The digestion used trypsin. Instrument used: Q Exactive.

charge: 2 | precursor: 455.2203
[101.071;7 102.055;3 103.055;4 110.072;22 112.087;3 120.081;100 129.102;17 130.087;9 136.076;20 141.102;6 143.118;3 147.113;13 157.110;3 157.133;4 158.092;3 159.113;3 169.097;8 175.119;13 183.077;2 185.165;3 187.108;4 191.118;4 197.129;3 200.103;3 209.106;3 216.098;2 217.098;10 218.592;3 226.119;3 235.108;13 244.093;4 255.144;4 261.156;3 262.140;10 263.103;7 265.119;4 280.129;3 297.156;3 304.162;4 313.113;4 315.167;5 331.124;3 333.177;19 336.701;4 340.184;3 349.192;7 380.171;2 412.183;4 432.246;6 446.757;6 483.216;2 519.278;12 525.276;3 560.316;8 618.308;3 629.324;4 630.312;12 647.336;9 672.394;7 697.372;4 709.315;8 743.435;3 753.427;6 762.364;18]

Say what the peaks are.
147.11: y1 +K
262.14: y2 +D
333.18: y3 +A
432.25: y4 +V
519.28: y5 +S
647.34: y6 +Q
762.36: y7 +D
263.10: b2 +FD
129.10: y1-H2O
130.09: y1-NH3
315.17: y3-H2O
629.32: y6-H2O
630.31: y6-NH3
235.11: a2
159.11: int. SV-CO
169.10: int. SV-H2O
187.11: int. SV
216.10: int. QS
244.09: int. DQ
313.11: int. DQS-H2O
331.12: int. DQS
101.07: Imm-Q
120.08: Imm-F

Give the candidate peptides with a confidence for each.
FDQSVADK (0.99)

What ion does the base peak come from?
m/z 120.081 is assigned as Imm-F, that is, the immonium ion of phenylalanine.

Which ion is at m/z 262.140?
The annotation at m/z 262.140 is y2, which stands for the last 2 residues (DK), charge 1+.

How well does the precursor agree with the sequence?
The calculated m/z comes out at 455.2193, for an error of +2.3 ppm.

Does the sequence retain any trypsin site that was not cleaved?
Missed cleavages: none.